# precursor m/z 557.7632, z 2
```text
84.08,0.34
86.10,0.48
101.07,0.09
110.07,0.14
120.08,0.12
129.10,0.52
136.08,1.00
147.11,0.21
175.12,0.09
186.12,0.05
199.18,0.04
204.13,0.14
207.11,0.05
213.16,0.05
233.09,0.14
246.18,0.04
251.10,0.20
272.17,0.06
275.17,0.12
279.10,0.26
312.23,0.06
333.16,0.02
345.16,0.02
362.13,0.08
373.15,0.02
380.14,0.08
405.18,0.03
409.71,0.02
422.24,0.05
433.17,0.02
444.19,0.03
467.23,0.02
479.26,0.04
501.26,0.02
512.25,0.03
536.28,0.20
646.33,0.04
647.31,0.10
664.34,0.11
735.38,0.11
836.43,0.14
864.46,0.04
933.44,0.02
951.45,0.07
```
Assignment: YDTAQGGFAGK
Conf.: 0.99
Modifications: none
Molecular formula: C49H71N13O17
Theoretical neutral mass: 1113.5091 Da
Error: +2.5 ppm
Bonds covered: 10 of 10
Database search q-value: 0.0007
Order not shown by the fragments: none
Assigned peaks:
136.08	imm Y
129.10	y1-H2O
84.08	imm K-NH3
279.10	b2
147.11	y1
536.28	y6
251.10	a2
204.13	y2
836.43	y9
275.17	y3
120.08	imm F
664.34	y7
735.38	y8
647.31	y7-NH3
101.07	imm Q
380.14	b3
362.13	b3-H2O
951.45	y10
186.12	y2-H2O
422.24	y4
479.26	y5
409.71	y9-H2O++
433.17	b4-H2O
333.16	internal-GGFA
467.23	y10-H2O++
933.44	y10-H2O

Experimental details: Cleaved with trypsin. Instrument for these spectra: Q Exactive HF.